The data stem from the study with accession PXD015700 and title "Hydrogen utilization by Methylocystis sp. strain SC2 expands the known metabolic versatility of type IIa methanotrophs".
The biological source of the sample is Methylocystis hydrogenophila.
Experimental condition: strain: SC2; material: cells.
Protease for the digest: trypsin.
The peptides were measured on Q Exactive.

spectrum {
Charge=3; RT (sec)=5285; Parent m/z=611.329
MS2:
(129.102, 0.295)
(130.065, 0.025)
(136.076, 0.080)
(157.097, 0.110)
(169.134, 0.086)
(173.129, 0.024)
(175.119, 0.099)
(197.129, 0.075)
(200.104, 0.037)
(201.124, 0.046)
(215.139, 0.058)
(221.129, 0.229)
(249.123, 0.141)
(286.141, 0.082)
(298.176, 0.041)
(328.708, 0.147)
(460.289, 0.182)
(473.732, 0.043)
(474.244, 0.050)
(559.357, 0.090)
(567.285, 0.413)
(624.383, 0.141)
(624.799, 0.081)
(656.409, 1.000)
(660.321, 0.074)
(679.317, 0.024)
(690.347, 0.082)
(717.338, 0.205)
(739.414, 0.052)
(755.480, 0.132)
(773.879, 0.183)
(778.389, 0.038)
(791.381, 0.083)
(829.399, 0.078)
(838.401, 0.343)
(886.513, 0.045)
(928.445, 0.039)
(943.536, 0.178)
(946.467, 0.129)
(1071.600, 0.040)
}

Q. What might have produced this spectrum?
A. TFVDVGAAQGMVPVTIAR (prob. 0.99)

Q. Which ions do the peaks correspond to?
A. 175.119 y1 +R, 460.289 y4 +TIA, 559.357 y5 +V, 656.409 y6 +P, 328.708 y6++, 755.480 y7 +V, 886.513 y8 +M, 943.536 y9 +G, 1071.600 y10 +Q, 249.123 b2 +TF, 690.347 b7, 946.467 b10 +AQG, 928.445 b10-H2O, 221.129 a2, 129.102 VG-CO internal, 157.097 VG internal, 169.134 VP-CO internal, 173.129 VT-CO internal, 197.129 VP internal, 200.104 AQ internal, 201.124 VT internal, 215.139 TI internal, 298.176 PVT internal

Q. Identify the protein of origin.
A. Methyltransferase (EHO51_08145, A0A3G8M5N3, Methylocystis rosea), residues 171 to 188 (other genes whose proteins hold it: 1).

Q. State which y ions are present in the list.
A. y1, y4, y5, y6, y7, y8, y9 and y10.

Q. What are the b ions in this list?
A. b2, b7 and b10.

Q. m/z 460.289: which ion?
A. m/z 460.289 is identified as y4, representing the last 4 residues (TIAR), charge 1+.